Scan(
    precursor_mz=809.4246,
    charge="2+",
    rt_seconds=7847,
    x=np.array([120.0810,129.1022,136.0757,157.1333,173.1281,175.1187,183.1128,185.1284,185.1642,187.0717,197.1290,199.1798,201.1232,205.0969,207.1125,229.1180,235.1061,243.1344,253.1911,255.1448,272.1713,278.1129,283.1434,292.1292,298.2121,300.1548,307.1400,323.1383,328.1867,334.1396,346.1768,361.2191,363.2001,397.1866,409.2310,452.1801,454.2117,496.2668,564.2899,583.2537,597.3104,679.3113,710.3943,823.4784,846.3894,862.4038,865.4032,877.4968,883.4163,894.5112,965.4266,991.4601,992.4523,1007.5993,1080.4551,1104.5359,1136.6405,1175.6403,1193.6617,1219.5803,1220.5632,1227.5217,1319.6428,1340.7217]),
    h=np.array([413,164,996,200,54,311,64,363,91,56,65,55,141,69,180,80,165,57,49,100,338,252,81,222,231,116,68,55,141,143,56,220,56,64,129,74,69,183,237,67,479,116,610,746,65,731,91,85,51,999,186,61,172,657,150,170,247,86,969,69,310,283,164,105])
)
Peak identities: 175.12 -> y1 +R, 272.17 -> y2 +P, 409.23 -> y3 +H, 496.27 -> y4 +S, 597.31 -> y5 +T, 710.39 -> y6 +L, 823.48 -> y7 +L, 894.51 -> y8 +A, 1007.60 -> y9 +L, 1136.64 -> y10 +E, 1193.66 -> y11 +G, 1340.72 -> y12 +F, 278.11 -> b3 +GGY, 255.14 -> y2-NH3, 157.13 -> internal LA-CO, 185.13 -> internal LA, 187.07 -> internal GE, 205.10 -> internal FG, 243.13 -> internal EL, 298.21 -> internal LAL, 300.15 -> internal GEL, 334.14 -> internal FGE, 120.08 -> immonium F, 136.08 -> immonium Y
Candidate: GGYFGELALLTSHPR
P(correct): 99%
Mods: none | Theoretical neutral mass: 1616.8311 Da | Precursor mass error: +2.2 ppm | Explained intensity: 62% | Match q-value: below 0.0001 | Source protein: cAMP-dependent protein kinase type II regulatory subunit (G4LV34) | Position in protein: 307-321 | Residues the ladder does not order: G1-Y3

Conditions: The origin of the sample is Schistosoma mansoni. Conditions of this sample: material: male posterior third (back end); time: adult, 45 days after mouse infection; sex: male. Digestion of the proteins employed trypsin.